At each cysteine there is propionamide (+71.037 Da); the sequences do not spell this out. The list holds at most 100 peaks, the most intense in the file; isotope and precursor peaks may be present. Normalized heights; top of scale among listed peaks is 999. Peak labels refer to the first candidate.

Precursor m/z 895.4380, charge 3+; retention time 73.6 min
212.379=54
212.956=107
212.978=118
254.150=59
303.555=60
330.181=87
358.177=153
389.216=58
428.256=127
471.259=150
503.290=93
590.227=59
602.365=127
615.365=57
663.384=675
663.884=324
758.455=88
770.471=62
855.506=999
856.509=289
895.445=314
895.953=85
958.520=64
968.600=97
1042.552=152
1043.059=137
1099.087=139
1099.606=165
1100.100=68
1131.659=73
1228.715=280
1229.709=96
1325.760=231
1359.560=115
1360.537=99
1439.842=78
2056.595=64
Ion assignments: 503.29 [y(5)]; 602.37 [y(6)]; 758.46 [y(8)]; 855.51 [y(9)]; 428.26 [y(9)++]; 968.60 [y(10)]; 1131.66 [y(11)]; 1228.72 [y(12)]; 1325.76 [y(13)]; 663.38 [y(13)++]; 590.23 [b(6)]; 1359.56 [b(13)]; 895.45 [parent+++]; 254.15 [int(PGV)]; 358.18 [int(PPY)]; 471.26 [int(PPYL)]; 663.88 [y(13)++ isotope]; 856.51 [y(9) isotope]; 1229.71 [y(12) isotope]
Call: GSVDGCPDNSLENPPYLPGVVGGTLR, probability 0.90
Theoretical neutral mass: 2683.2912 Da | Error: +0.4 ppm | Bond coverage: 9 of 25 | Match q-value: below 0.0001 | Species: Bos taurus | Stretches of unproven order: G1-C6, P7-N13, G19-V20, G22-R26

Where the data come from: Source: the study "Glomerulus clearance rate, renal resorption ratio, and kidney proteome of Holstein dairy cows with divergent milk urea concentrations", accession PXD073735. The sample was prepared from Bos taurus. Sample conditions: strain: German Holstein; material: kidney cortex and medulla; medium: total mixed ration, 15% crude protein. The proteins were cleaved with trypsin. Note that the instrument was Q Exactive HF.